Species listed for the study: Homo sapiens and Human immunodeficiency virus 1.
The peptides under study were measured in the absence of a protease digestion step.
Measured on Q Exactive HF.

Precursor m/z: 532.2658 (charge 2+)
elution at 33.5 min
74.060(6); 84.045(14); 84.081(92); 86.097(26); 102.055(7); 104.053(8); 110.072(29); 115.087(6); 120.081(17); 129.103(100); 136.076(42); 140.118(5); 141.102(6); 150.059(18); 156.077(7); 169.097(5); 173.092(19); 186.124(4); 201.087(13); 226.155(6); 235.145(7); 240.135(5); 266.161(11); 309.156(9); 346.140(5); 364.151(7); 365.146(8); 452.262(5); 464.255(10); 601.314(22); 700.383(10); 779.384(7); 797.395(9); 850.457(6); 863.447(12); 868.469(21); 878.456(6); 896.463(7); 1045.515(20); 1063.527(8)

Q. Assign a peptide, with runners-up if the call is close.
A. EAYVHKSVM
ID confidence: firm, 99%

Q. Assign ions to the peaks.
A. 84.045 E-H2O immonium | 84.081 K-NH3 immonium | 102.055 a1 | 104.053 M immonium | 110.072 H immonium | 136.076 Y immonium | 150.059 y1 | 173.092 a2 | 201.087 b2 | 346.140 b3-H2O | 364.151 b3 | 452.262 int(VHKS) | 464.255 y4 | 601.314 y5 | 700.383 y6 | 797.395 b7-H2O | 863.447 y7 | 896.463 b8-H2O | 1063.527 p

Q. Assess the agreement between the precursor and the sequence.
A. That is an error of +0.2 ppm, since the calculated m/z is 532.2657.

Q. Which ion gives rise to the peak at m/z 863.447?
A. The identity of the m/z 863.447 peak is y7: the last 7 residues (YVHKSVM), charge 1+.

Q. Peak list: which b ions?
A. b2 and b3.